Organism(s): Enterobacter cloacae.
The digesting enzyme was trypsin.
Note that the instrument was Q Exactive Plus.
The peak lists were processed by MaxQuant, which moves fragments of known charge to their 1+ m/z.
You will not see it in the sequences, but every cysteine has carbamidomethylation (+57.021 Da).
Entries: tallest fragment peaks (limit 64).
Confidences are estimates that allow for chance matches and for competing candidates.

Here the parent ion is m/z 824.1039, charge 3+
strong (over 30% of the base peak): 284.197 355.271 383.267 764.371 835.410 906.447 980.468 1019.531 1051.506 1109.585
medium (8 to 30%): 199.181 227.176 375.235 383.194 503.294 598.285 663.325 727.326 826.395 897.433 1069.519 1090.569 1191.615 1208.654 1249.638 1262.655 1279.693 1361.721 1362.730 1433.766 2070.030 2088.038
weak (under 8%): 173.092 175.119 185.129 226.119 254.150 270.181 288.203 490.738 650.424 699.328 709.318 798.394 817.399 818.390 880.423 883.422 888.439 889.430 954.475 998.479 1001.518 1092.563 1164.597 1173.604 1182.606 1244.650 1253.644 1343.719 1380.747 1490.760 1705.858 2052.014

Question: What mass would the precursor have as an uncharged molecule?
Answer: Result 2469.290 Da; calc: (m/z − 1.00728) × 3.

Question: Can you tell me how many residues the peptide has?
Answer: Residue count: 24.

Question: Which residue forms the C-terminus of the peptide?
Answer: R, arginine.

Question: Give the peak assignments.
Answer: 175.12 (y1 +R), 288.20 (y2 +L), 375.24 (y3 +S), 503.29 (y4 +Q), 663.33 (y5 +C), 764.37 (y6 +T), 835.41 (y7 +A), 906.45 (y8 +A), 1019.53 (y9 +L), 1090.57 (y10 +A), 1191.62 (y11 +T), 1262.66 (y12 +A), 1361.72 (y13 +V), 1490.76 (y14 +E), 1705.86 (y16 +SQ), 2088.04 (y20), 227.18 (b2 +IL), 284.20 (b3 +G), 383.27 (b4 +V), 650.42 (b7 +PGL), 1109.59 (b11), 1208.65 (b12 +V), 1279.69 (b13 +A), 1380.75 (b14 +T), 817.40 (y7-H2O), 818.39 (y7-NH3), 888.44 (y8-H2O), 1001.52 (y9-H2O), 1173.60 (y11-H2O), 1244.65 (y12-H2O), 1343.72 (y13-H2O), 2070.03 (y20-H2O), 1092.56 (b11-NH3), 1362.73 (b14-H2O), 1433.77 (b15-H2O), 199.18 (a2), 355.27 (a4), 173.09 (int(AT)), 185.13 (int(AL)), 254.15 (int(GVP)), 270.18 (int(LGV)), 383.19 (int(PGLD)), 598.29 (int(PGLDSQ))

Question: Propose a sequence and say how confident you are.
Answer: ILGVPGLDSQEVATALAATCQSLR (99%)

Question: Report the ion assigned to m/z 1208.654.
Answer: m/z: 1208.654 | Ion: b12 | Description: the first 12 residues (ILGVPGLDSQEV), charge 1+